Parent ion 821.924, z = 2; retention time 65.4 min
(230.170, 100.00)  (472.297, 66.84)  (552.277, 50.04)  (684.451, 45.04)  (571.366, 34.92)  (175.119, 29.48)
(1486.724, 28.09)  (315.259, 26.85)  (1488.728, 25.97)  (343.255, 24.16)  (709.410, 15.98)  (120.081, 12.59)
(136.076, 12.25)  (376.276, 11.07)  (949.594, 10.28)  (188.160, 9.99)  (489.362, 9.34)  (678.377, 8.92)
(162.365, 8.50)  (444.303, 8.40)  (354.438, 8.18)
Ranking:
- (tmt)-IEVLYEDETFR, very strong, 99%
Molecular formula: C72[13C]4H116N15[15N]O24
Bond coverage: 6 of 10
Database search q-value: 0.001
Source protein: 26S proteasome non-ATPase regulatory subunit 1 (psmd1, F1QK93)
Protein positions: 45-55
Protein's organism: Danio rerio
Peaks accounted for:
(230.170, 100.00)[whole tag]  (472.297, 66.84)[b2+]  (552.277, 50.04)[y4+]  (684.451, 45.04)[b4+]  (571.366, 34.92)[b3+]  (175.119, 29.48)[y1+]
(1486.724, 28.09)[unknown]  (315.259, 26.85)[a1+]  (1488.728, 25.97)[unknown]  (343.255, 24.16)[b1+]  (709.410, 15.98)[unknown]  (120.081, 12.59)[imm F]
(136.076, 12.25)[imm Y]  (376.276, 11.07)[unknown]  (949.594, 10.28)[unknown]  (188.160, 9.99)[unknown]  (489.362, 9.34)[unknown]  (678.377, 8.92)[unknown]
(162.365, 8.50)[unknown]  (444.303, 8.40)[a2+]  (354.438, 8.18)[unknown]

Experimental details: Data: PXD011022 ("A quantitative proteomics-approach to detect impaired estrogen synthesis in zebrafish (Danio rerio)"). Species sampled: Danio rerio. Tissue homogenized in urea/thiourea/CHAPS/TEAB; TCEP reduction, iodoacetamide alkylation, overnight trypsin digestion; TMT-6plex labelling and pooling; nanoLC gradient 5–95% acetonitrile, data-dependent acquisition on Q Exactive. Sample details: material: testis; time: 21 days exposure. The peptides result from digestion with trypsin. Recorded on Q Exactive.